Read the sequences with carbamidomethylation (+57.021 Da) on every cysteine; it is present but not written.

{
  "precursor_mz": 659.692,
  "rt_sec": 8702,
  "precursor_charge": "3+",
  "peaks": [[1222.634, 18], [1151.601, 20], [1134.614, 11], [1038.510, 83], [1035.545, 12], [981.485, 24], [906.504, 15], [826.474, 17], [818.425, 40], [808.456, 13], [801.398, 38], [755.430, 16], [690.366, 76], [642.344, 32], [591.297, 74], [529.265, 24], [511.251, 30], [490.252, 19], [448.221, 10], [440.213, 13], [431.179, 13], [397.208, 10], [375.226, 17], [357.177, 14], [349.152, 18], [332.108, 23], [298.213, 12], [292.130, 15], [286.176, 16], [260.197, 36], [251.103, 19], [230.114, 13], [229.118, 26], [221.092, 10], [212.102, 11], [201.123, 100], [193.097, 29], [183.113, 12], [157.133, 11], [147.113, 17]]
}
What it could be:
- DLQTAILALGYQVTDDIK (very strong)
PTMs: none; Formula: C88H145N21O30; Intensity explained: 91%; Bonds covered: 15 of 17; Protein's organism: Bdellovibrio bacteriovorus; Precursor neutral mass: 1976.054 Da
Assignments: 147.11 is y1 | 193.10 is GY-CO internal | 201.12 is a2 | 212.10 is QT-H2O internal | 221.09 is GY internal | 229.12 is b2 | 230.11 is QT internal | 260.20 is y2 | 286.18 is TAI internal | 292.13 is YQ internal | 298.21 is AIL internal | 332.11 is TDD internal | 349.15 is GYQ internal | 357.18 is b3 | 375.23 is y3 | 431.18 is VTDD internal | 440.21 is b4-H2O | 448.22 is GYQV internal | 490.25 is y4 | 511.25 is b5-H2O | 529.27 is b5 | 591.30 is y5 | 642.34 is b6 | 690.37 is y6 | 755.43 is b7 | 801.40 is y7-NH3 | 808.46 is b8-H2O | 818.43 is y7 | 826.47 is b8 | 981.49 is y8 | 1038.51 is y9 | 1151.60 is y10 | 1222.63 is y11

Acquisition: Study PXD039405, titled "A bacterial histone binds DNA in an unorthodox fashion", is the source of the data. Experimental condition: organism: Bdellovibrio bacteriovorus; material: cells; extract: whole cell extract; method: Q Exactive, HCD, 120 min gradient. Proteolysis was carried out with trypsin. MS2 fragmentation method: HCD.